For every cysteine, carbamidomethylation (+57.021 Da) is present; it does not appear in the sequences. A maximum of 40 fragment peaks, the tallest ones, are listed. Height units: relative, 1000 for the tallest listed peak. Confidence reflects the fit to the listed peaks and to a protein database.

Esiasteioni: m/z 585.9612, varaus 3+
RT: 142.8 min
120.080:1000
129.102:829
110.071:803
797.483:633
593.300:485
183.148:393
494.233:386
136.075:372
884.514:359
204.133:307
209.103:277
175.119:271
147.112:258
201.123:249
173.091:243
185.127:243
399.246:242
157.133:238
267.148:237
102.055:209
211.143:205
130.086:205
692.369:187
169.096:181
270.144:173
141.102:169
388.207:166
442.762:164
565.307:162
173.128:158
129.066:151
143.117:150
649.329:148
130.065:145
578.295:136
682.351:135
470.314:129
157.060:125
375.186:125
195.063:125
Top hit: HAGEVVVTAENAAGM(ox)VGK [probable]
Molecular formula: C73H122N22O26S | Explained intensity: 41% | Bond coverage: 8 of 17 | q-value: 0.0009 | Order not shown by the fragments: H1-A2, G3-V5, T8-N11, A13-V16
Labelled peaks: 147.112 y1, 204.133 y2, 578.295 y6, 649.329 y7, 209.103 b2, 494.233 b5, 593.300 b6, 692.369 b7, 129.102 y1-H2O, 130.086 y1-NH3, 388.207 b8-H2O 2+, 565.307 a6, 102.055 imm. E, 110.071 imm. H

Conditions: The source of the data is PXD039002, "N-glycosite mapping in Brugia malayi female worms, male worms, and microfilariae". Source species: Brugia malayi. Recorded for this sample: material: whole worms; time: adult male; treatment: PNGase F deglycosylation in 18O water; extract: total tryptic peptides (no enrichment). The digest was prepared with trypsin. MS used: Q Exactive.